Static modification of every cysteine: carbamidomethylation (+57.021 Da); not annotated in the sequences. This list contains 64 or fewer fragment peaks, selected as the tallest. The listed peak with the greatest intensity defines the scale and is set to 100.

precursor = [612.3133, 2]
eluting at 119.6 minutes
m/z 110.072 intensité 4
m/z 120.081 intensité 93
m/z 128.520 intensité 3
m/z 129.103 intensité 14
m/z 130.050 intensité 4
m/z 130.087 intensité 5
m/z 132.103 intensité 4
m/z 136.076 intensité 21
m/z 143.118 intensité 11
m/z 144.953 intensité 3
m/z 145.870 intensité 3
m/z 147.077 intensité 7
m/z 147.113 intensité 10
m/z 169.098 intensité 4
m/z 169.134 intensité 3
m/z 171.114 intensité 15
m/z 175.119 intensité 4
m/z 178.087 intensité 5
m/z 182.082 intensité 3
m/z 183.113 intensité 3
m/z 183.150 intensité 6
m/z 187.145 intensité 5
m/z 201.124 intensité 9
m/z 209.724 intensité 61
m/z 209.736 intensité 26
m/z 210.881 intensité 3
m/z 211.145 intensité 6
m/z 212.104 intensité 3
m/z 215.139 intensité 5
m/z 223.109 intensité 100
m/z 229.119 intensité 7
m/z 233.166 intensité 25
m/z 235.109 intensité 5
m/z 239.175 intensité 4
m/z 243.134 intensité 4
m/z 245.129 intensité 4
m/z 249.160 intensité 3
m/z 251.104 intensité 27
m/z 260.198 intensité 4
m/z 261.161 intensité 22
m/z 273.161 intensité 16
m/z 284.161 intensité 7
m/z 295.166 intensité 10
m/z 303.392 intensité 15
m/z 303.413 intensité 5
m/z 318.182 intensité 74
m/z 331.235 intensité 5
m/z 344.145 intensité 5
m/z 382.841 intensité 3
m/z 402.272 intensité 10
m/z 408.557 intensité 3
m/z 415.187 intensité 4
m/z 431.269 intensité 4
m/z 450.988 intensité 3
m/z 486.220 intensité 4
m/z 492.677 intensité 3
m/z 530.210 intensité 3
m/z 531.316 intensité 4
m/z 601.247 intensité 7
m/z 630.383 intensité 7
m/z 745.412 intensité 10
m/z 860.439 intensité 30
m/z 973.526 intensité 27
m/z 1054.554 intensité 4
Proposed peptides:
* SYLDDVEAAIK - 0.99
Modified residues: none
Elemental formula: C54H86N12O20
Monoisotopic mass: 1222.6081 Da
Error: +3.2 ppm
Share of listed intensity explained: 35%
Taxon: Drosophila melanogaster
Observed mass: 1222.612 Da
Order not shown by the fragments: S1-Y2
Explained peaks:
ion	m/z
y1-H2O	129.10
y1-NH3	130.09
Imm-Y	136.08
y1	147.11
a2	223.11
b2	251.10
y2	260.20
y3	331.24
int(LDD)	344.15
y4	402.27
int(DVEA)	415.19
y5	531.32
y6	630.38
y7	745.41
y8	860.44
y9	973.53

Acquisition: Species sampled: Drosophila melanogaster. Proteolysis: trypsin. Fragment ions were generated by HCD.